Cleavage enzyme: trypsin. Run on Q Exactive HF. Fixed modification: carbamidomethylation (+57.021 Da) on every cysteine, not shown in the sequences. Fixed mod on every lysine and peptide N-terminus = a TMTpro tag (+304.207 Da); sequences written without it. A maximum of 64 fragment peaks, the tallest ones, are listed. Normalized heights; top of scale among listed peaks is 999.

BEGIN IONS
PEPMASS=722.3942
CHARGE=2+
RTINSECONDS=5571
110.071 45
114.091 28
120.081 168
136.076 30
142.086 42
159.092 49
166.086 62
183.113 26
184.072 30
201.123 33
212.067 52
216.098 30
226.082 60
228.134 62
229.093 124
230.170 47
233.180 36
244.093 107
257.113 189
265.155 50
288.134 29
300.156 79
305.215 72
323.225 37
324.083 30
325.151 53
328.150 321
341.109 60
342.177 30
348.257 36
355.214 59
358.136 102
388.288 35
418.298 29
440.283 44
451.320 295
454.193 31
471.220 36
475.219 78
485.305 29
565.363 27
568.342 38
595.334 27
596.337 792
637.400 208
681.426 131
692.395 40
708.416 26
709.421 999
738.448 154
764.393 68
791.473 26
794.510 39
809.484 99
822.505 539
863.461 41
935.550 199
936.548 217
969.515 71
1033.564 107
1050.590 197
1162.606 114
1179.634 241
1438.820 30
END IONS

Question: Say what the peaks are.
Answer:
166.086: y1+ +F
265.155: y2+ +V
596.337: b2+ +YQ
709.421: b3+ +I
822.505: b4+ +L
936.548: b5+ +N
1050.590: b6+ +N
1179.634: b7+ +E
692.395: b3-NH3+
1033.564: b6-NH3+
1162.606: b7-NH3+
440.283: a1+
568.342: a2+
681.426: a3+
794.510: a4+
216.098: int. NE-CO
226.082: int. NE-H2O
228.134: int. LN
229.093: int. NN
244.093: int. NE
342.177: int. LNN
358.136: int. NNE
471.220: int. LNNE
120.081: immonium F
136.076: immonium Y
305.215: intact tag

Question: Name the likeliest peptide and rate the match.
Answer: YQILNNEVF 99%